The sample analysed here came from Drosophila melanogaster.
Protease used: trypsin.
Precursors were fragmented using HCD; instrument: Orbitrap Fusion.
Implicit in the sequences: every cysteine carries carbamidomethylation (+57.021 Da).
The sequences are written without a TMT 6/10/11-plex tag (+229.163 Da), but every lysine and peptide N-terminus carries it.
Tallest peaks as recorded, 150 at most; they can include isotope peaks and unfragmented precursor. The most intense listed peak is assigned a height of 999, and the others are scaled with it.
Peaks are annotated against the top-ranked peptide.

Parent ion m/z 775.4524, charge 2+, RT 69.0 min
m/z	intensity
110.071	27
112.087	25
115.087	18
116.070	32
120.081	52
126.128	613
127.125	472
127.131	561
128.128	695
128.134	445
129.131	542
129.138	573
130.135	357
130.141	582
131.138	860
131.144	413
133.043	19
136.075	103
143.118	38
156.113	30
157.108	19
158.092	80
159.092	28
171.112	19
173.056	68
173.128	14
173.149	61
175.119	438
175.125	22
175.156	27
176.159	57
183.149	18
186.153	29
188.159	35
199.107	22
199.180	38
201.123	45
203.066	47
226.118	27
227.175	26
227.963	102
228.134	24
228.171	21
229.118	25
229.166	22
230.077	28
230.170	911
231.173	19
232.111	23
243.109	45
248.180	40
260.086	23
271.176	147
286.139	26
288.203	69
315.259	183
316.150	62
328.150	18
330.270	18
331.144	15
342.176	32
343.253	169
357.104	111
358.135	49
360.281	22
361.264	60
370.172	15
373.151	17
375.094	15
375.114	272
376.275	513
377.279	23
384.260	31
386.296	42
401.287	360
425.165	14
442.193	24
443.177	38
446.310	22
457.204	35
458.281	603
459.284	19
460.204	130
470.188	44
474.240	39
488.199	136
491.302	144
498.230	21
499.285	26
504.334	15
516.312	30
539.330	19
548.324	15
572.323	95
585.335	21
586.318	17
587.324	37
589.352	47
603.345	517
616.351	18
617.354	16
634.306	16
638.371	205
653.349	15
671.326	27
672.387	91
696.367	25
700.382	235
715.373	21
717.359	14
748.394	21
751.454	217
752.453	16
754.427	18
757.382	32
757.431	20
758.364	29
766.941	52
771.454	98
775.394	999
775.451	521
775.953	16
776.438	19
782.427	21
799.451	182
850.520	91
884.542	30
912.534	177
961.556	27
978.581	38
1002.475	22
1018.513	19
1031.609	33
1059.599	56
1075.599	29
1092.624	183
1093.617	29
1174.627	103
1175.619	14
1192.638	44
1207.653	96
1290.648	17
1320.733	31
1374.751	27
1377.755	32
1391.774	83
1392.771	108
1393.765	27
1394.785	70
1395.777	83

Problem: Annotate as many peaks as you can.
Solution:
- immonium F, 120.08
- reporter, 126.13
- reporter, 127.13
- reporter, 127.13
- reporter, 128.13
- reporter, 128.13
- reporter, 129.13
- reporter, 129.14
- reporter, 130.14
- reporter, 130.14
- reporter, 131.14
- reporter, 131.14
- tag ion, 230.17
- tag ion M+1, 231.17
- a1, 315.26
- internal NQV, 342.18
- b1, 343.25
- internal N(deam)NQ, 358.14
- y1, 376.28
- y1 M+1, 377.28
- internal N(deam)NQV, 457.20
- b2, 458.28
- b2 M+1, 459.28
- y2, 491.30
- b3, 572.32
- y3, 638.37
- a4, 672.39
- b4, 700.38
- y4, 751.45
- y4 M+1, 752.45
- parent-NH3++, 766.94
- a5, 771.45
- parent++, 775.45
- parent++ M+1, 775.95
- b5-NH3, 782.43
- b5, 799.45
- y5, 850.52
- a6, 884.54
- b6, 912.53
- y6-NH3, 961.56
- y6, 978.58
- a7, 1031.61
- b7, 1059.60
- y7-NH3, 1075.60
- y7, 1092.62
- y7 M+1, 1093.62
- b8, 1174.63
- y8, 1207.65

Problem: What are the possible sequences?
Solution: LN(deam)NQVLFDK
Chance of being right: 99%